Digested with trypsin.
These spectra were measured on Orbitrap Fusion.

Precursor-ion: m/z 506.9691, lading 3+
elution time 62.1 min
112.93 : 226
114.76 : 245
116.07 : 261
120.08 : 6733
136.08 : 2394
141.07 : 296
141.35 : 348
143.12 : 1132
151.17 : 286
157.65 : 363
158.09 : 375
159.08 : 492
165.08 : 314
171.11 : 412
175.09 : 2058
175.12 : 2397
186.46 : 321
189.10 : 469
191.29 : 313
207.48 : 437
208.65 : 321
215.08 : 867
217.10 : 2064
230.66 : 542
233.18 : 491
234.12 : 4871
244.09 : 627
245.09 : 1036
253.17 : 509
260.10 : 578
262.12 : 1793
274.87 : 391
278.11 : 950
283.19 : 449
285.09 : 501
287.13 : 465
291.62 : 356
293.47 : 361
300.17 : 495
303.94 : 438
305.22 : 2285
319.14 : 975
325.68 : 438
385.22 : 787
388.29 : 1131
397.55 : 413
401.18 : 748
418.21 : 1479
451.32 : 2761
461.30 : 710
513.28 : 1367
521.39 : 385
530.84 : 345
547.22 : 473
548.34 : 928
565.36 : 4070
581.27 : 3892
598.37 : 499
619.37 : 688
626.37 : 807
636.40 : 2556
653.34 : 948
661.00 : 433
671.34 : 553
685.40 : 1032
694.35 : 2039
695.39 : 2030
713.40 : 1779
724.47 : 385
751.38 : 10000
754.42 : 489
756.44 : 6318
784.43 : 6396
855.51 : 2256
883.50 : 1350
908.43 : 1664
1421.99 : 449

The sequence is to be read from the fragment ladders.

The precursor's neutral mass is 1517.885 Da, given m/z 506.9691 and charge 3+.

y series read C-terminus first; origin at water plus a proton (19.018):
y1 451.32: +432.30 = K(+304.21)
y2 565.36: +114.04 = N
y3 636.40: +71.04 = A
What is left from the last y ion to MH+: 882.49 = an open gap

b series | from N-terminus | start H+ (1.007):
b 385.22: +384.21 = an open gap
b 513.28: +128.06 = Q
b 626.37: +113.09 = L/I
b 713.40: +87.03 = S
b 784.43: +71.03 = A
b 883.50: +99.07 = V
From: last b ion; to: whole peptide (MH+ - H2O); difference: 617.38 = an open gap

That gives {384.21}QLSAVANK[+304.2071]; these steps do not settle the rest. Mass does not tell L from I, so L stands for either.

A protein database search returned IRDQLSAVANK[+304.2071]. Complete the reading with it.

Gap 384.21 -> IRD (384.212)
Whole peptide: calculated 1517.885 Da, measured 1517.885.

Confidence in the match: 0.99
Marked peaks: 253.17 -> b2-NH3, 283.19 -> y2^2, 305.22 -> tag ion, 385.22 -> b3, 451.32 -> y1, 513.28 -> b4, 548.34 -> y2-NH3, 565.36 -> y2, 598.37 -> a5, 619.37 -> y3-NH3, 626.37 -> b5, 636.40 -> y3, 685.40 -> a6, 695.39 -> b6-H2O, 713.40 -> b6, 756.44 -> a7, 784.43 -> b7, 855.51 -> a8, 883.50 -> b8